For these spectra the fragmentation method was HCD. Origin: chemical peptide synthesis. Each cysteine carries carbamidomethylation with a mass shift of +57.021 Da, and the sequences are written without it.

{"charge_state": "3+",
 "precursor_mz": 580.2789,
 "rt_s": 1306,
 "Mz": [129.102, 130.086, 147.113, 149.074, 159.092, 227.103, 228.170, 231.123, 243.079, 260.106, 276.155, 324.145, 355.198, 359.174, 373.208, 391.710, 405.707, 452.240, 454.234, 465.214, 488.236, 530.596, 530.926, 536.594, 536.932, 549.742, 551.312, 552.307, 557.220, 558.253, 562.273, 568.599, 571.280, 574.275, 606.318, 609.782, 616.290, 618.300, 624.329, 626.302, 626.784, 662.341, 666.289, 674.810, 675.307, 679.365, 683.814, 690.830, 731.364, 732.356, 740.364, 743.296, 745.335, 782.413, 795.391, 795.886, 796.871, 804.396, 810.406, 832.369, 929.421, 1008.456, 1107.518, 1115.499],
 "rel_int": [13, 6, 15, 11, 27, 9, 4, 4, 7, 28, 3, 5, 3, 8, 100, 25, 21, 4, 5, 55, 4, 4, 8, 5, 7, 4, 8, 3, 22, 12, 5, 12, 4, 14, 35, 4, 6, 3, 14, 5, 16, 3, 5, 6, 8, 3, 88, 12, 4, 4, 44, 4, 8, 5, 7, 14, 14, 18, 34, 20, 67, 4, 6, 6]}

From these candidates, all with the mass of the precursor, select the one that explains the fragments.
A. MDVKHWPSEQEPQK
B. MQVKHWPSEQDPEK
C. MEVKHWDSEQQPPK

It's B: MQVKHWPSEQDPEK.

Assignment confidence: confident, 99%
Explained peaks: 129.102 y1-H2O+, 130.086 y1-NH3+, 147.113 y1+, 159.092 imm(W), 227.103 internal-PE, 228.170 internal-VK, 243.079 b2-NH3+, 260.106 b2+, 276.155 y2+, 324.145 internal-HW, 355.198 y3-H2O+, 359.174 b3+, 373.208 y3+, 405.707 b6++, 452.240 internal-KHW, 454.234 b7++, 465.214 y8++, 488.236 y4+, 536.594 y13+++, 536.932 y13+++ M+1, 549.742 y9-NH3++, 551.312 internal-VKHW, 557.220 internal-PSEQD, 558.253 y9++, 562.273 b9++, 574.275 p-H2O+++, 606.318 b5-H2O+, 616.290 y5+, 624.329 b5+, 626.302 b10++, 626.784 y10++, 674.810 b11-H2O++, 675.307 b11-H2O++ M+1, 683.814 b11++, 690.830 y11++, 731.364 y12-H2O++, 740.364 y12++, 745.335 y6+, 782.413 a6+, 795.391 y13-H2O++, 795.886 y13-NH3++, 804.396 y13++, 810.406 b6+, 832.369 y7+, 929.421 y8+, 1115.499 y9+